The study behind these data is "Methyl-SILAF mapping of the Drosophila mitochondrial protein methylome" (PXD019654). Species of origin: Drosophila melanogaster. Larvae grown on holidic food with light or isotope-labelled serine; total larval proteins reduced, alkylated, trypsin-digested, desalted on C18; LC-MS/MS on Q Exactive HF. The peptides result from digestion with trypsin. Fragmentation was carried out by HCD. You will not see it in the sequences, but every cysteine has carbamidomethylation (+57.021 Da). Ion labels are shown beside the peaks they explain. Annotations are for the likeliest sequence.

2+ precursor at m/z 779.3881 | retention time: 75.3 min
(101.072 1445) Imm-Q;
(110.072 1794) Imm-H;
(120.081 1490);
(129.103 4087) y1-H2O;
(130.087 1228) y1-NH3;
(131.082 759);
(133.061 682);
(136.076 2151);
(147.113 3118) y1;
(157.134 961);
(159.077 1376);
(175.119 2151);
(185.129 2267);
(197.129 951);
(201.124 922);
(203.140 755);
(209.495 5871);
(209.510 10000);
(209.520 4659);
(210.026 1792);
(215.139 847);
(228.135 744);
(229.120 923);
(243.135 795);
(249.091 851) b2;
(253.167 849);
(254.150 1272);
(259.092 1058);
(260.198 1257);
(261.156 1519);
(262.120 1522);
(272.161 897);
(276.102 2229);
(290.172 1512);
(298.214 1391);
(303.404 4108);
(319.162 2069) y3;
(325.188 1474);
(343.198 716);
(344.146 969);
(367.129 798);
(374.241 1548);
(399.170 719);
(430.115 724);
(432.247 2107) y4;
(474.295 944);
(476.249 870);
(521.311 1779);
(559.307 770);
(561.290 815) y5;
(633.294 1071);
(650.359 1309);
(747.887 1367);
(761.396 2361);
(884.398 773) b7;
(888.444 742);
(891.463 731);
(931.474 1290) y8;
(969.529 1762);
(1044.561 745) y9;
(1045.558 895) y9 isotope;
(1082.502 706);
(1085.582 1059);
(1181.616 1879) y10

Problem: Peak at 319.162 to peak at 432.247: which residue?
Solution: The interval measures 113.085 and matches leucine or isoleucine (L/I), residue mass 113.084.

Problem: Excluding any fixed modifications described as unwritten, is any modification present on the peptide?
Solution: Yes, it is modified: oxidation on M1.

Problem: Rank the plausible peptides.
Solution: M(+15.99)TQHLEQLELGDK
Confidence: near certain

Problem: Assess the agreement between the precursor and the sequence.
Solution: Error +7.2 ppm vs. calculated m/z 779.3825.

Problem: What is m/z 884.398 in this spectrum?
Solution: The signal at m/z 884.398 corresponds to b7, namely the first 7 residues (MTQHLEQ), charge 1+.